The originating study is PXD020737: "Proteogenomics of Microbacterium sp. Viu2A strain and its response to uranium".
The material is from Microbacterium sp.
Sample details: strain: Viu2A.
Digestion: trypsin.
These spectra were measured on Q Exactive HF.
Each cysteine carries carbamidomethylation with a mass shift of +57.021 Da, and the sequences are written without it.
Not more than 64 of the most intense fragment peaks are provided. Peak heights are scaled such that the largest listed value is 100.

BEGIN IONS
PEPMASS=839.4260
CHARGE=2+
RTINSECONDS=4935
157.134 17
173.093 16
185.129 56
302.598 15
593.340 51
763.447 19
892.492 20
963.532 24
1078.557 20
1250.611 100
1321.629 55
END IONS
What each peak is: {"a_2+": 157.134, "int AT": 173.093, "b_2+": 185.129, "y_5+": 593.340, "y_7+": 763.447, "y_8+": 892.492, "y_9+": 963.532, "y_10+": 1078.557, "y_12+": 1250.611, "y_13+": 1321.629}
Possible peptides:
- ALATAGDDAEAVAFVTR | confident
Mods: none
Molecular formula: C72H116N20O26
Error: +0.3 ppm
Share of listed intensity explained: 96%
Bonds covered: 8 of 16
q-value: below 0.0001
Neutral mass: 1676.837 Da